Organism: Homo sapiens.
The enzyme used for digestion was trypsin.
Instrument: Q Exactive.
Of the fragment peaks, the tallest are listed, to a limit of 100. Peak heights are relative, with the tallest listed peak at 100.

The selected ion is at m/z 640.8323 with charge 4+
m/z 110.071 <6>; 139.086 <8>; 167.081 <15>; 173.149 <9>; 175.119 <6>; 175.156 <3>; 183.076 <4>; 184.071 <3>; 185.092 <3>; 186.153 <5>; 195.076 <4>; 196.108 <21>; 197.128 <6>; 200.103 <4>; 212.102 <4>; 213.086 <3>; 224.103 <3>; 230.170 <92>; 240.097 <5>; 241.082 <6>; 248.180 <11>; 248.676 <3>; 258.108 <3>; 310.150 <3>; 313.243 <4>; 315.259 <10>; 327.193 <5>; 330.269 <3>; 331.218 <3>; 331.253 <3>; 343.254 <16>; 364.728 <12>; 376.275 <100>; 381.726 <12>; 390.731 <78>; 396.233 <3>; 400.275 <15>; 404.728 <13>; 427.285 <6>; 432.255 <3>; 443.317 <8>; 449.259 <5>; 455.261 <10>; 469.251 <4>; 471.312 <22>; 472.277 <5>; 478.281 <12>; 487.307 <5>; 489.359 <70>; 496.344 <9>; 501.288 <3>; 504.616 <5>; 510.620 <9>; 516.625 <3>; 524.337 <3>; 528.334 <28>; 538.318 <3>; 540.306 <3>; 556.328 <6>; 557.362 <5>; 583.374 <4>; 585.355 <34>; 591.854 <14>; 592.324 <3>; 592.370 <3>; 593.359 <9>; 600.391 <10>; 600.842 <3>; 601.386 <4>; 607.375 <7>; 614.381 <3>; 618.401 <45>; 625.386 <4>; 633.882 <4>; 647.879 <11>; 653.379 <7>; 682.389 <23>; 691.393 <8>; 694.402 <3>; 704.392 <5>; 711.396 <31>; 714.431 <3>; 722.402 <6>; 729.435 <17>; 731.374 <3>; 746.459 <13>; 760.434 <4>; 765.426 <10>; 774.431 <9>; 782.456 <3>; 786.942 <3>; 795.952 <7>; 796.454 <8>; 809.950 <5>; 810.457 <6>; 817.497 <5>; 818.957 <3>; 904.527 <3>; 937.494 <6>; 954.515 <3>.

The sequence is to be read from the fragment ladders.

For the precursor at m/z 640.8323 in charge state 4+, the neutral mass is 2559.300 Da.

y ladder from the C-terminus, baseline water + proton = 19.018:
y1 376.275: +357.257 = K(+229.16)
y2 489.359: +113.084 = L/I
y3 618.401: +129.042 = E
y4 746.459: +128.058 = Q
y5 817.497: +71.038 = A
y6 904.527: +87.030 = S
Remainder from the last y ion to MH+: 1655.78 = an open gap

b series, N-terminal end first, starting from the mass of a proton (1.007):
b1 343.254: +342.247 = L/I with the terminal +229.16
b2 400.275: +57.021 = G
b3 471.312: +71.037 = A
b4 528.334: +57.022 = G
b5 585.355: +57.021 = G

Across the two ladders, b 585.355 to the complement of y 904.527: 1071.43 = an open gap

From these steps alone: [TMT6plex]-LGAGG<1071.43>SAQELK[TMT6plex]. I and L are not distinguished.

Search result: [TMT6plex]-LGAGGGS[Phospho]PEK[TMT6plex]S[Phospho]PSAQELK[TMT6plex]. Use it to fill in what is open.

- GS[Phospho]PEK[TMT6plex]S[Phospho]P: calculated 1071.424, observed 1071.43
Total: 2559.296 Da calculated, 2559.300 Da from the precursor.

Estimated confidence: probable
Also possible: [TMT6plex]-LGAGGGS[Phospho]PEK[TMT6plex]SPS[Phospho]AQELK[TMT6plex]: unlikely
Identified fragments (best match):
376.275 y1
489.359 y2
618.401 y3
746.459 y4
817.497 y5
904.527 y6
343.254 b1
400.275 b2
471.312 b3
528.334 b4
585.355 b5
600.391 y3-H2O
729.435 y4-NH3
364.728 y4-H2O++
714.431 y9-H3PO4++
711.396 b7-H3PO4
937.494 b9-H3PO4
647.879 b10-H3PO4++
731.374 b11-H3PO4++
315.259 a1
443.317 a3
557.362 a5
167.081 int. PS-H2O
185.092 int. PS
200.103 int. AQ
240.097 int. QE-H2O
258.108 int. QE
487.307 int. EK[TMT6plex]
230.170 intact tag